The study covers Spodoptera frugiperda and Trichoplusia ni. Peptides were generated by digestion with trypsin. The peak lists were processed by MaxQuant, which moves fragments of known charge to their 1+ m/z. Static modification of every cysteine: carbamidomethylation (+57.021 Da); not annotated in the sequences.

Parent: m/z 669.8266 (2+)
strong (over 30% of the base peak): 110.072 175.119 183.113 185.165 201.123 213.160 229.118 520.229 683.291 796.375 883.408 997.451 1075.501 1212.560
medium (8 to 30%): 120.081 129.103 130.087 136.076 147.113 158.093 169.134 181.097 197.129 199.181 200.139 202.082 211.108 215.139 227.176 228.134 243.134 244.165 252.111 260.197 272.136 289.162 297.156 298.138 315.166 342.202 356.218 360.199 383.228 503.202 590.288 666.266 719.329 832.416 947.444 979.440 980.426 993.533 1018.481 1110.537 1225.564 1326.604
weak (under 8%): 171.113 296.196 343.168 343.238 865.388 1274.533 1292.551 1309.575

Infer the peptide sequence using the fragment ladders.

Given a precursor m/z of 669.8266 and a charge of 2+, the neutral mass equals 1337.639 Da.

y series read C-terminus first; origin at water plus a proton (19.018):
y1 175.119: +156.101 = R
y2 289.162: +114.043 = N
y3 360.199: +71.037 = A
y4 520.229: +160.030 = C(+57.02)
y5 683.291: +163.062 = Y
y6 796.375: +113.084 = L/I
y7 883.408: +87.033 = S
y8 997.451: +114.043 = N
y9 1110.537: +113.086 = L/I
y10 1225.564: +115.027 = D
Step from the final y ion to the whole peptide (MH+): 113.08 = L/I

b ladder as read from the N-terminus, with a proton (1.007) as the base:
b2 229.118: +228.111 = a gap that could be D + L/I, or E + V, or M + P
b3 342.202: +113.084 = L/I

For the matched peptide, LDINSLYCANR, the calculated mass is 1337.640 Da. Caveat: nothing in these steps tells L from I.

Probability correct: 99%
What each peak is: {"immonium Y": 136.076, "y1-NH3": 158.093, "y1": 175.119, "int IN-CO": 200.139, "a2": 201.123, "int NS": 202.082, "b2-H2O": 211.108, "int IN": 228.134, "b2": 229.118, "y2-NH3": 272.136, "y2": 289.162, "int INS-H2O": 297.156, "int INS": 315.166, "b3": 342.202, "y3-NH3": 343.168, "y3": 360.199, "y4-NH3": 503.202, "y4": 520.229, "y5-NH3": 666.266, "y5": 683.291, "y6": 796.375, "y7": 883.408, "y8-NH3": 980.426, "y8": 997.451, "y9": 1110.537, "y10": 1225.564}